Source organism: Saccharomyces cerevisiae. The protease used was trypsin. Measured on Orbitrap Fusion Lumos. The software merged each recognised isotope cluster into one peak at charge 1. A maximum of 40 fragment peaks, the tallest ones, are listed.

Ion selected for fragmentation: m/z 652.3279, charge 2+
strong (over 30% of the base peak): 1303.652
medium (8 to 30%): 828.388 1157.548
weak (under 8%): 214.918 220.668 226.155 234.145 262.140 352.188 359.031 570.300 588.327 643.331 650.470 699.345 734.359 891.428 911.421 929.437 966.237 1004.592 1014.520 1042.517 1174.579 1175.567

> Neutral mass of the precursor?
Mass (neutral) 1302.641 Da, computed as (m/z − 1.00728) × 2.

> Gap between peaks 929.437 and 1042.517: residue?
The interval measures 113.080 and matches leucine or isoleucine (L/I), residue mass 113.084.

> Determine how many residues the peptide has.
Residue count: 11.

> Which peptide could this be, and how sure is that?
- RAQVDEETLDK | secure

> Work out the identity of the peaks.
262.140 y_2
570.300 b_5
643.331 parent-H2O^2+
699.345 b_6
734.359 y_6
828.388 b_7
911.421 b_8-H2O
929.437 b_8
1014.520 a_9
1042.517 b_9
1157.548 b_10
1303.652 parent